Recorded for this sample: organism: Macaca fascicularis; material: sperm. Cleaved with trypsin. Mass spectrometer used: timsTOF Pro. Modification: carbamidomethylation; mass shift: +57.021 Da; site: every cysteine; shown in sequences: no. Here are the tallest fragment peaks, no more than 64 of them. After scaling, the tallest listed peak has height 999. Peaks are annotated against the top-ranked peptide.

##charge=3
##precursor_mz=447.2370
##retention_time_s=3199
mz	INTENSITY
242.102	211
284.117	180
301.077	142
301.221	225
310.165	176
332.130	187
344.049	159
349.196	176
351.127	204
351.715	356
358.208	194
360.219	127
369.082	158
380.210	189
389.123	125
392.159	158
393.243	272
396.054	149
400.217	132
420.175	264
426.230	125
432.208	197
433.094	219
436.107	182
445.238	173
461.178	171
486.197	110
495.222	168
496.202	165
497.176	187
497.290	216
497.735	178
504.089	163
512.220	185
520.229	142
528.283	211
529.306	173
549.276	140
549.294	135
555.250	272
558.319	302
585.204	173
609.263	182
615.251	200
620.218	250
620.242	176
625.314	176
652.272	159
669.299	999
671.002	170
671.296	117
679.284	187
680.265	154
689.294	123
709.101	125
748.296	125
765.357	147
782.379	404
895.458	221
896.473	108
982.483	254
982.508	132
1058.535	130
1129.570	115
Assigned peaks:
- b3, 358.21
- b4, 445.24
- y4, 555.25
- b5, 558.32
- y5-NH3, 652.27
- y5, 669.30
- y6-NH3, 765.36
- y6, 782.38
- y7, 895.46
- b8-H2O, 896.47
- y8, 982.51
- y9, 1129.57
Peptide: PLFSLLNENHR
Probability correct: 99%
PTMs: none
Calculated mass: 1338.7044 Da
Precursor neutral mass: 1338.689 Da
Order not shown by the fragments: P1-L2, E8-R11